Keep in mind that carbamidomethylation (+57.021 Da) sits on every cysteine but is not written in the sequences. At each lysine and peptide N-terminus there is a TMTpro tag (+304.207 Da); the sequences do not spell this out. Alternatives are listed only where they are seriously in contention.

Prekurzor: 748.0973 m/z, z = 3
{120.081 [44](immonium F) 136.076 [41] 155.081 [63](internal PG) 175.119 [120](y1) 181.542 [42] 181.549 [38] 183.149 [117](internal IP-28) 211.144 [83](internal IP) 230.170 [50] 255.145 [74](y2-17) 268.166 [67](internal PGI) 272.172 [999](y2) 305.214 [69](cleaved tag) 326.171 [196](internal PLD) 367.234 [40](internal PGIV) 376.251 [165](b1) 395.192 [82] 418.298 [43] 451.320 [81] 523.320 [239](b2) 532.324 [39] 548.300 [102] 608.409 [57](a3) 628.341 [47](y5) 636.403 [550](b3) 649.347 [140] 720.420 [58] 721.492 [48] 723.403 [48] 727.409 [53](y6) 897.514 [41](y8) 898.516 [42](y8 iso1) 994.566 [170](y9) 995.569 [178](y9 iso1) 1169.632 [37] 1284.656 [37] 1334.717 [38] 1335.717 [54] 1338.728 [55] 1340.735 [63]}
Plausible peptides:
- AFLIPLDSSPGIVLQDPR (firm)
PTMs: only the fixed ones
Calculated monoisotopic mass: 2241.2694 Da
Share of listed intensity explained: 76%
Cleavages seen: 9 of 17
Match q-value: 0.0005
Observed mass: 2241.270 Da

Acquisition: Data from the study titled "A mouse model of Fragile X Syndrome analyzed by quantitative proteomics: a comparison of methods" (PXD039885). The material is from Mus musculus. The sample: material: cerebellum; tmt mix: wild type and Fmr1 knockout. Peptides were generated by digestion with trypsin. The peptide ions were fragmented by HCD; the mass spectrometer was Orbitrap Eclipse.